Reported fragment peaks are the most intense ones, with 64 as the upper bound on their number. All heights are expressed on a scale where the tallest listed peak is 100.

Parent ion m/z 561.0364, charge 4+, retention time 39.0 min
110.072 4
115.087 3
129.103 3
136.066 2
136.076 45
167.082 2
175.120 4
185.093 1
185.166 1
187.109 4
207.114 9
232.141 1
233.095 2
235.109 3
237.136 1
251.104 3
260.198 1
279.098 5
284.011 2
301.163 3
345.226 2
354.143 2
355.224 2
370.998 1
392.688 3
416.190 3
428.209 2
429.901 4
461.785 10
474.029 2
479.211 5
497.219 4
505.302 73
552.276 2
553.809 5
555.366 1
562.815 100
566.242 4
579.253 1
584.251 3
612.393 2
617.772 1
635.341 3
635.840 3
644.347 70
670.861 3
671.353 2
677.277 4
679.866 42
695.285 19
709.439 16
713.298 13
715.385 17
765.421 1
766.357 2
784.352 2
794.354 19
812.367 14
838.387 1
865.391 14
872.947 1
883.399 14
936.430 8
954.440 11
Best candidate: EMVHSEVAAYDSGRPGPLLGR - secure
Modifications: none
Chemical formula: C96H153N29O31S
Error: +7.0 ppm
Share of listed intensity explained: 93%
Organism: Homo sapiens
Precursor neutral mass: 2240.116 Da
Order not fixed by the main ion series: E1-H4, G13-R14, P15-G16, P17-L18
Fragment assignments:
110.072 4 imm H
115.087 3 none
129.103 3 none
136.066 2 none
136.076 45 imm Y
167.082 2 none
175.120 4 y1
185.093 1 none
185.166 1 none
187.109 4 none
207.114 9 int. AY-CO
232.141 1 y2
233.095 2 a2
235.109 3 int. AY
237.136 1 int. VH
251.104 3 int. YD-CO
260.198 1 none
279.098 5 int. YD
284.011 2 none
301.163 3 int. SGR
345.226 2 y3
354.143 2 int. HSE
355.224 2 y7^2
370.998 1 none
392.688 3 none
416.190 3 int. DSGR
428.209 2 none
429.901 4 y12^3
461.785 10 y9^2
474.029 2 none
479.211 5 b4-H2O
497.219 4 b4
505.302 73 y10^2
552.276 2 none
553.809 5 y11-H2O^2
555.366 1 y5
562.815 100 y11^2
566.242 4 b5-H2O
579.253 1 none
584.251 3 b5
612.393 2 none
617.772 1 none
635.341 3 y12-H2O^2
635.840 3 y12-NH3^2
644.347 70 y12^2
670.861 3 y13-H2O^2
671.353 2 y13-NH3^2
677.277 4 none
679.866 42 y13^2
695.285 19 b6-H2O
709.439 16 y7
713.298 13 b6
715.385 17 y14^2
765.421 1 none
766.357 2 none
784.352 2 none
794.354 19 b7-H2O
812.367 14 b7
838.387 1 none
865.391 14 b8-H2O
872.947 1 none
883.399 14 b8
936.430 8 b9-H2O
954.440 11 b9

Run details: Sample source (organism): Homo sapiens. Ion dissociation was performed by HCD.